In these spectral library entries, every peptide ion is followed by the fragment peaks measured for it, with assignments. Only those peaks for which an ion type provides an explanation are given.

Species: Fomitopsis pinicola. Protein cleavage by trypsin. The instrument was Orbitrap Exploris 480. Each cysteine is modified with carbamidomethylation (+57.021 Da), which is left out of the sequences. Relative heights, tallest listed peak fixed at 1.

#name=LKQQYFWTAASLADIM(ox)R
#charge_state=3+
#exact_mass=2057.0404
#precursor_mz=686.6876
mass/charge,RA,assignment
621.30,1.000,y5
120.08,0.873,imm(F)
159.09,0.735,imm(W)
757.42,0.625,y7-CH4SO
821.42,0.598,y7
136.08,0.550,imm(Y)
670.39,0.491,y6-CH4SO
557.30,0.470,y5-CH4SO
734.38,0.441,y6
371.24,0.388,y3-CH4SO
892.45,0.380,y8
435.24,0.330,y3
486.27,0.326,y4-CH4SO
550.26,0.291,y4
1000.54,0.286,y10-CH4SO
828.45,0.278,y8-CH4SO
899.50,0.266,y9-CH4SO
175.12,0.250,y1
242.19,0.232,b2
945.47,0.199,y9-H2O
Probability: 99%

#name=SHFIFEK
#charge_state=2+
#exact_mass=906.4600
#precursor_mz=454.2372
mass/charge,RA,assignment
666.35,1.000,y5-NH3
120.08,0.916,imm(F)
129.10,0.899,y1-H2O
147.11,0.747,y1
225.10,0.716,b2
372.17,0.432,b3
130.09,0.406,y1-NH3
423.23,0.286,y3
683.37,0.247,y5
Probability: 85%

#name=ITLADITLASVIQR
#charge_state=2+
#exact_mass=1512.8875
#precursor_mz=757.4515
mass/charge,RA,assignment
887.53,1.000,y8
1115.64,0.518,y10
673.40,0.479,y6
1186.68,0.441,y11
215.14,0.417,b2
1000.61,0.327,y9
786.48,0.325,y7
310.21,0.317,b3-H2O
197.13,0.293,b2-H2O
187.14,0.277,a2
602.36,0.251,y5
1299.76,0.199,y12
514.29,0.178,b5
300.15,0.177,int(LAD)
401.20,0.151,int(TLAD)
496.28,0.122,b5-H2O
175.12,0.104,y1
416.26,0.075,y3
286.18,0.075,int(TLA)
486.29,0.061,a5
185.13,0.050,int(LA)
303.18,0.048,y2
328.22,0.044,b3
1098.63,0.039,b11
399.26,0.038,b4
710.41,0.034,b7-H2O
157.13,0.031,int(LA-CO)
Probability: 98%